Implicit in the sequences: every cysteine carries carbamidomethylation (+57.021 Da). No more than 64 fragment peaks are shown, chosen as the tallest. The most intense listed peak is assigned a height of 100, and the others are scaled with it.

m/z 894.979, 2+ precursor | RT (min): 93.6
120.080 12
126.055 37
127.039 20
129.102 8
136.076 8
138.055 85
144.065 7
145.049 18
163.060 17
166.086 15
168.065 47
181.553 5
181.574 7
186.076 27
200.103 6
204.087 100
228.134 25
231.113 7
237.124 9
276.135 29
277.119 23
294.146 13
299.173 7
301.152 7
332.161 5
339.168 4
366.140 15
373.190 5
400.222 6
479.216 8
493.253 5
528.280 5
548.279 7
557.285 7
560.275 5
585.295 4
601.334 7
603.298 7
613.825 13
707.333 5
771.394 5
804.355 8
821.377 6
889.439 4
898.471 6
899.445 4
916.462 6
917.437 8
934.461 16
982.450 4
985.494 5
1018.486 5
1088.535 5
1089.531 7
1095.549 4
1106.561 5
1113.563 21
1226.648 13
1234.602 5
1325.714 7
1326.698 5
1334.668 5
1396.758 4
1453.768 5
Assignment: KVQGGALEDSQLVAGVAF
Reliability: 99%
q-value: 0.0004
Organism: Homo sapiens
Peptide ends: one end was not made by the enzyme
Order not shown by the fragments: K1-D9
Peaks accounted for:
imm F	120.080
y1	166.086
y2	237.124
b10++	493.253
b11-H2O++	548.279
b11++	557.285
b12++	613.825
b9	898.471
b10	985.494
b11-H2O	1095.549
b11	1113.563
b12	1226.648
b13	1325.714
b14	1396.758
b15	1453.768

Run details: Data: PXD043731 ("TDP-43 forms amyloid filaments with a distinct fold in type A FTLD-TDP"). Organism: Homo sapiens. The peptides come from proteins digested with chymotrypsin. Measured on Orbitrap Eclipse (HCD).